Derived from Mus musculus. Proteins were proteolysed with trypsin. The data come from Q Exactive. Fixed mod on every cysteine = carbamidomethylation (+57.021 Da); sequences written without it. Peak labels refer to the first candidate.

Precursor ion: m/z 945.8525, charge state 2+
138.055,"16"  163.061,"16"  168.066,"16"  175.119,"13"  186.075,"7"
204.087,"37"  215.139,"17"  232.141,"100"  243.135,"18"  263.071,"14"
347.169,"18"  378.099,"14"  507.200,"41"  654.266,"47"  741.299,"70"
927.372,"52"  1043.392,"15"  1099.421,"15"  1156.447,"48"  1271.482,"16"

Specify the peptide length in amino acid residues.
Residue count: 16.

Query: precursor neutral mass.
Applying (m/z − 1.00728) × 2 yields 1889.690 Da.

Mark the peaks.
ion	m/z
y1 +R	175.119
y2 +G	232.141
y3 +D	347.169
y4 +C	507.200
y5 +F	654.266
y6 +S	741.299
y7 +W	927.372
y9 +GD	1099.421
y10 +G	1156.447
y11 +D	1271.482
b2 +IE	243.135
a2	215.139
internal DM(ox)	263.071
internal DDM(ox)	378.099

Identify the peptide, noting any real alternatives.
IEDDM(ox)DGGDWSFCDGR [confident]

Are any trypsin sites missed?
No missed cleavages.